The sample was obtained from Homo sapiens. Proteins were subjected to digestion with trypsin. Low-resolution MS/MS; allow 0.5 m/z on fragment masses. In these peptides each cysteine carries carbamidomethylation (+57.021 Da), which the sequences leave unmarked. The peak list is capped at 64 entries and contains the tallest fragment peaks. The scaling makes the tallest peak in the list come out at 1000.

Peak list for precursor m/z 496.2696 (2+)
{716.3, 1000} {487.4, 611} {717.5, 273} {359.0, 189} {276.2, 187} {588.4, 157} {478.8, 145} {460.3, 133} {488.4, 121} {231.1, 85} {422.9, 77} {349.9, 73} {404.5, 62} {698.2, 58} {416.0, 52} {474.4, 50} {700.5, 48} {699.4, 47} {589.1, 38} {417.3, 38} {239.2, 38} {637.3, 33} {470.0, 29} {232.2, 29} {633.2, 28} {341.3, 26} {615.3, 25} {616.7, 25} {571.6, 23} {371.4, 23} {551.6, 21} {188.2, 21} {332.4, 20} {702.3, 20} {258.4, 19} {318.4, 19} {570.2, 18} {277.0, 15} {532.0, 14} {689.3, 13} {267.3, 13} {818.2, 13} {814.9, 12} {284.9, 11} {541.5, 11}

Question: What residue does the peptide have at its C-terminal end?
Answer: The residue is arginine (R).

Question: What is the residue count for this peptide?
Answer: The peptide has 8 residues.

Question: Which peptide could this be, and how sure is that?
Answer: FKQQTPSR (0.99)

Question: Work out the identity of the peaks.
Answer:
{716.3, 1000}[y(6)] {487.4, 611}[prec-H2O(2+)] {717.5, 273}[none] {359.0, 189}[y(3) or y(6)(2+)] {276.2, 187}[b(2)] {588.4, 157}[y(5)] {478.8, 145}[none] {460.3, 133}[y(4)] {488.4, 121}[none] {231.1, 85}[none] {422.9, 77}[y(7)(2+)] {349.9, 73}[none] {404.5, 62}[none] {698.2, 58}[none] {416.0, 52}[none] {474.4, 50}[none] {700.5, 48}[none] {699.4, 47}[none] {589.1, 38}[none] {417.3, 38}[none] {239.2, 38}[none] {637.3, 33}[none] {470.0, 29}[none] {232.2, 29}[none] {633.2, 28}[none] {341.3, 26}[y(3)-H2O] {615.3, 25}[b(5)-H2O] {616.7, 25}[none] {571.6, 23}[none] {371.4, 23}[none] {551.6, 21}[none] {188.2, 21}[none] {332.4, 20}[none] {702.3, 20}[none] {258.4, 19}[none] {318.4, 19}[none] {570.2, 18}[none] {277.0, 15}[none] {532.0, 14}[none] {689.3, 13}[none] {267.3, 13}[none] {818.2, 13}[none] {814.9, 12}[none] {284.9, 11}[none] {541.5, 11}[none]

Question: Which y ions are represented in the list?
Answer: y4, y5, y6 and y7.

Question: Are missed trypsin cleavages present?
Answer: 1 (after K2).

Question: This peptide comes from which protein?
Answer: DENN domain-containing protein 4C (DENND4C, Q5VZ89), residues 1310 to 1317.